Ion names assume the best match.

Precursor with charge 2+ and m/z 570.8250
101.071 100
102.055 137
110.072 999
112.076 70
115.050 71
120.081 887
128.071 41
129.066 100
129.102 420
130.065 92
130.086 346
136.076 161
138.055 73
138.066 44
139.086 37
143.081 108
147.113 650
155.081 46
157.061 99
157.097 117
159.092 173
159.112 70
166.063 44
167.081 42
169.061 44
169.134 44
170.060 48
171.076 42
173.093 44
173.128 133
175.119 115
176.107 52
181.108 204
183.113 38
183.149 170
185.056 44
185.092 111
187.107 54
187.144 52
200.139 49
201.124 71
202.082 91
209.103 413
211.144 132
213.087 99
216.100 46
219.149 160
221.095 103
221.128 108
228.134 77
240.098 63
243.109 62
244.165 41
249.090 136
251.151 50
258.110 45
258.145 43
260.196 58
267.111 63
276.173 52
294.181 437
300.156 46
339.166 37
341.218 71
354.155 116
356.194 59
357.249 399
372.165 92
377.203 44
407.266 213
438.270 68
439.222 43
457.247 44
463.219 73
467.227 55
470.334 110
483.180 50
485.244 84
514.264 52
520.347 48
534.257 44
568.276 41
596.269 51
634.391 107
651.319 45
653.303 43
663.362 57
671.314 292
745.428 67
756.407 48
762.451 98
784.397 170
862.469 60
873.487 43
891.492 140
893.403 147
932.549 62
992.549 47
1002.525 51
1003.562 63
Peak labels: 147.113 = y1 +K, 260.196 = y2 +I, 357.249 = y3 +P, 470.334 = y4 +I, 932.549 = y8, 209.103 = b2 +HA, 372.165 = b3 +Y, 485.244 = b4 +L, 671.314 = b6 +AD, 784.397 = b7 +I, 129.102 = y1-H2O, 130.086 = y1-NH3, 354.155 = b3-H2O, 653.303 = b6-H2O, 181.108 = a2, 756.407 = a7, 300.156 = internal LAD, 463.219 = internal YLAD, 110.072 = imm H, 136.076 = imm Y
Peptide call: HAYLADIPIK
Chance of being right: 99%
Calculated monoisotopic mass: 1139.6339 Da
Matched intensity: 40%
Backbone bonds with an ion: 7 of 9

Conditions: The biological source of the sample is Drosophila melanogaster. Digested with trypsin. For these measurements the instrument was Q Exactive and fragmentation was done by HCD.